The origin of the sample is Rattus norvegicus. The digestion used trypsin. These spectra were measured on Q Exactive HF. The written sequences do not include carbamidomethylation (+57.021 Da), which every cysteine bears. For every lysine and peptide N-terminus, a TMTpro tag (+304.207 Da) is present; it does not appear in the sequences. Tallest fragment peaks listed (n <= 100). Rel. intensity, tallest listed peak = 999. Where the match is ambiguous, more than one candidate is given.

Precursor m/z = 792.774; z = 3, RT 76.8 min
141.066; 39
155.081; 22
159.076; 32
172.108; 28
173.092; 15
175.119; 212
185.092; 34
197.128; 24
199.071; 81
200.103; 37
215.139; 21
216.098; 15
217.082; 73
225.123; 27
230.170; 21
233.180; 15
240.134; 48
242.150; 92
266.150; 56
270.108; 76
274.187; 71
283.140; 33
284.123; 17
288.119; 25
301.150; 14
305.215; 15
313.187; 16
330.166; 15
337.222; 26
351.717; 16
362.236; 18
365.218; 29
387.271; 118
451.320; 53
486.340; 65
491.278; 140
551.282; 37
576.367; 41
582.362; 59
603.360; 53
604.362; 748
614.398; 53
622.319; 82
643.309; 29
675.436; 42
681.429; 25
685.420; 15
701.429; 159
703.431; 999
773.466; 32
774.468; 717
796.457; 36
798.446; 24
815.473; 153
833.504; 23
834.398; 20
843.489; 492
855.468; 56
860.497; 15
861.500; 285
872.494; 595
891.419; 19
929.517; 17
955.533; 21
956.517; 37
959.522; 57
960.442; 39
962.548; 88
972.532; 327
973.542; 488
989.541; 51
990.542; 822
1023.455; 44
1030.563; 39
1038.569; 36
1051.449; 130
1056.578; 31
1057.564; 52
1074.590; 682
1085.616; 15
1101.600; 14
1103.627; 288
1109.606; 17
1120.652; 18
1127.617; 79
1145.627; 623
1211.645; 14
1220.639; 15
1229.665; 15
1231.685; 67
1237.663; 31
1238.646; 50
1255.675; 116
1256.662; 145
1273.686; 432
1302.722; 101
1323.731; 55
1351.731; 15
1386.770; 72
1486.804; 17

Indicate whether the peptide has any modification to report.
Modifications to report: none.

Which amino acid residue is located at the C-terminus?
R, arginine.

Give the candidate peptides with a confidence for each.
GELVASEIQATTGNSQVLVR (confident)

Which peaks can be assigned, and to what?
141.066 -> int(AS-H2O); 155.081 -> int(AT-H2O); 159.076 -> int(AS); 172.108 -> int(QA-CO); 173.092 -> int(AT); 175.119 -> y1; 199.071 -> int(SE-H2O); 200.103 -> int(QA); 216.098 -> int(SQ); 217.082 -> int(SE); 242.150 -> int(IQ); 270.108 -> int(ASE-H2O); 274.187 -> y2; 283.140 -> int(QAT-H2O); 288.119 -> int(ASE); 301.150 -> int(QAT); 305.215 -> tag ion; 313.187 -> int(IQA); 330.166 -> int(SEI); 362.236 -> b1; 387.271 -> y3; 486.340 -> y4; 491.278 -> b2; 576.367 -> a3; 604.362 -> b3; 614.398 -> y5; 675.436 -> a4; 685.420 -> b4-H2O; 701.429 -> y6; 703.431 -> b4; 774.468 -> b5; 798.446 -> y7-NH3; 815.473 -> y7; 833.504 -> a6; 843.489 -> b6-H2O; 855.468 -> y8-NH3; 861.500 -> b6; 872.494 -> y8; 955.533 -> y9-H2O; 956.517 -> y9-NH3; 962.548 -> a7; 972.532 -> b7-H2O; 973.542 -> y9; 990.542 -> b7; 1056.578 -> y10-H2O; 1057.564 -> y10-NH3; 1074.590 -> y10; 1085.616 -> b8-H2O; 1103.627 -> b8; 1127.617 -> y11-H2O; 1145.627 -> y11; 1231.685 -> b9; 1255.675 -> y12-H2O; 1256.662 -> y12-NH3; 1273.686 -> y12; 1302.722 -> b10; 1386.770 -> y13; 1486.804 -> b12-H2O

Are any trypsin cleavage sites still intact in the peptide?
The peptide contains none.

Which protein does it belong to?
NADP-retinol dehydrogenase (Rdh11, Q6TUD3), residues 159 to 178; the same sequence is also encoded elsewhere (other genes: 1).